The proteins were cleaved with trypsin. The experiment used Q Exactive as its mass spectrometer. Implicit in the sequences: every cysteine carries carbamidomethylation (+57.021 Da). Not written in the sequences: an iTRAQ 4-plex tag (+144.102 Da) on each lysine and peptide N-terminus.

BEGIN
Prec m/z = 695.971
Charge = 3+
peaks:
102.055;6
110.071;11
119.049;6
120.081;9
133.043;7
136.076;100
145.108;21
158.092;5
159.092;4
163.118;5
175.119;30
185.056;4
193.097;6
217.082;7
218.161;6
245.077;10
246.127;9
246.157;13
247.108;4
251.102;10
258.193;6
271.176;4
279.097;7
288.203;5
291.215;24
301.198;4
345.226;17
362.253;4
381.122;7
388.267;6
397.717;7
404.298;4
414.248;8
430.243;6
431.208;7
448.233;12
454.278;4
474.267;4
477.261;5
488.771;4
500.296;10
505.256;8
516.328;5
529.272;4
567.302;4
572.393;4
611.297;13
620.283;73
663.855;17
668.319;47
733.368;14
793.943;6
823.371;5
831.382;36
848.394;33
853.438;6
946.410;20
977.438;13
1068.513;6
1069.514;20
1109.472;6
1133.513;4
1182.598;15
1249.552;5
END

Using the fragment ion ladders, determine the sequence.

Charge 3+ and m/z 695.971 put the neutral mass of the precursor at 2084.891 Da.

Here is the y series, read from the C-terminus and starting from water plus a proton (19.018):
y1 175.119: +156.101 = R
y2 288.203: +113.084 = L/I
y3 448.233: +160.030 = C(+57.02)
y4 611.297: +163.064 = Y
y5 668.319: +57.022 = G
y6 831.382: +163.063 = Y
y7 946.410: +115.028 = D
y8 1109.472: +163.062 = Y
End of the y ladder to MH+: 976.43 = residues not identified by this step

b ladder, starting at 1.007 for a proton, read from the N-terminus:
b1 246.157: +245.150 = T with the terminal +144.10
b2 345.226: +99.069 = V
b3 505.256: +160.030 = C(+57.02)
b4 620.283: +115.027 = D
b5 733.368: +113.085 = L/I
b6 848.394: +115.026 = D
b7 977.438: +129.044 = E

Peptide match TVCDIDEYDYGYCIR; calc. mass 2084.894 Da. The masses do not tell L from I, so that choice is not read from the ladders.

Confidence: 0.99
Fragment matches:
Imm-E 102.055
Imm-C(cam) 133.043
Imm-Y 136.076
cleaved tag 145.108
y1-NH3 158.092
y1 175.119
int DE-CO 217.082
a1 218.161
int DE 245.077
b1 246.157
int YD-CO 251.102
y2-NH3 271.176
int YD 279.097
y2 288.203
b2 345.226
int GYC 381.122
y3-NH3 431.208
y3 448.233
a3 477.261
b3 505.256
y4 611.297
b4 620.283
y5 668.319
b5 733.368
y6 831.382
b6 848.394
y7 946.410
b7 977.438
y8 1109.472